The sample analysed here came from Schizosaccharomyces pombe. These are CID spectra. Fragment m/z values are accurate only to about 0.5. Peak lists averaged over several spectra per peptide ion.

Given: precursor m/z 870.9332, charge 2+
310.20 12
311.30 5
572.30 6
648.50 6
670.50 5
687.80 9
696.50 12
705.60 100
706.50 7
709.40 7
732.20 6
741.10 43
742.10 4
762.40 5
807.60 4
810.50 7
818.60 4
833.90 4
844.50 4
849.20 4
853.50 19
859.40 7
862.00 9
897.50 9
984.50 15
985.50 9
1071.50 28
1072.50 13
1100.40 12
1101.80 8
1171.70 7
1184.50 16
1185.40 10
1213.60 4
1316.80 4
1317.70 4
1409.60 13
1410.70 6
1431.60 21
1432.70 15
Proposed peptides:
* LFAPQLSSSTHFDYK: 0.99
Elemental formula: C81H117N19O24 | Monoisotopic mass: 1739.8519 Da | Species: Schizosaccharomyces pombe
Peak assignments: y2 (310.20); y4 (572.30); y5 (709.40); y6 (810.50); y7 (897.50); y8 (984.50); y9 (1071.50); y10 (1184.50); y12 (1409.60); y12 2+ (705.60); y13 2+ (741.10); b6 (670.50); b8 (844.50); b12 (1316.80); b13 (1431.60); y12-H2O 2+ (696.50); precursor-H2O 2+ (862.00); y8 M+1 (985.50); y9 M+1 (1072.50); y10 M+1 (1185.40); y12 M+1 (1410.70); b13 M+1 (1432.70)